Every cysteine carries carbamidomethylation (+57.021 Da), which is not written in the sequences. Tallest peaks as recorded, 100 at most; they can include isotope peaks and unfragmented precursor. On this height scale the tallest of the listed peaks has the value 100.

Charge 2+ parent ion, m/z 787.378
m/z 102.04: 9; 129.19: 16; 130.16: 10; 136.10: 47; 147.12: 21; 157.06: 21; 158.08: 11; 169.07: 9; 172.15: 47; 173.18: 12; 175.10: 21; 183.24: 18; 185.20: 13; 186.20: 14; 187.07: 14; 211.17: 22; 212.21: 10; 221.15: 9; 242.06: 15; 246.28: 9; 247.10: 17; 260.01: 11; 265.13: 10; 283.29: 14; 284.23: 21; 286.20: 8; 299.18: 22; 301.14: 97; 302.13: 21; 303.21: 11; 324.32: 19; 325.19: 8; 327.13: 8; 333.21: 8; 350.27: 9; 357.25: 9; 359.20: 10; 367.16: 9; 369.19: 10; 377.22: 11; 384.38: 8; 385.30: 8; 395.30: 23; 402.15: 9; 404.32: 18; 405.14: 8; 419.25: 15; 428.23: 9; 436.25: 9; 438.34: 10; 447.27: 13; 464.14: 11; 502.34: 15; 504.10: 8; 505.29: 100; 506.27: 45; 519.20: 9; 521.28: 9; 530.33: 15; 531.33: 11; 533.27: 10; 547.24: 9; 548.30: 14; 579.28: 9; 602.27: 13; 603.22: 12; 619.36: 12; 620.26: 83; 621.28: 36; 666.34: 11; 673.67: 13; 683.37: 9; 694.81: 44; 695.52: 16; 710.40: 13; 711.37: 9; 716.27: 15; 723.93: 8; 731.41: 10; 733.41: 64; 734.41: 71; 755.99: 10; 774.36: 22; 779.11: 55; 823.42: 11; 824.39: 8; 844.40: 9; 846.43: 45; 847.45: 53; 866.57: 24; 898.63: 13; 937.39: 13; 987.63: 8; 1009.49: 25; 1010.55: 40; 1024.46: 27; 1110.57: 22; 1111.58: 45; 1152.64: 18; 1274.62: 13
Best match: NGEYTYIIN[+0.9840]TTAGR
Match probability: 95%
Chemical formula: C68H104N18O25
Theoretical neutral mass: 1572.7420 Da
Cleavages seen: 11 of 13
Order not shown by the fragments: N1-G2, A12-G13
Annotated peaks: 136.10: immonium Y, 157.06: y1-H2O, 172.15: b2, 175.10: y1, 301.14: b3, 303.21: y3, 367.16: y7(2+), 404.32: y4, 436.25: a4, 464.14: b4, 505.29: y5, 506.27: y5 13C, 547.24: b5-H2O, 602.27: y6-H2O, 620.26: y6, 621.28: y6 13C, 733.41: y7, 823.42: b7-H2O, 846.43: y8, 937.39: b8-NH3, 1009.49: y9, 1110.57: y10

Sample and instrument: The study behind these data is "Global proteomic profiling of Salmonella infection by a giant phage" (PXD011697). Experimental condition: organism: Salmonella enterica serovar Typhimurium; material: cells; medium: M9CA medium with glucose. Proteins were digested with trypsin. For these measurements the instrument was Orbitrap Fusion Lumos. The fragment scans are low resolution (about ±0.5 m/z).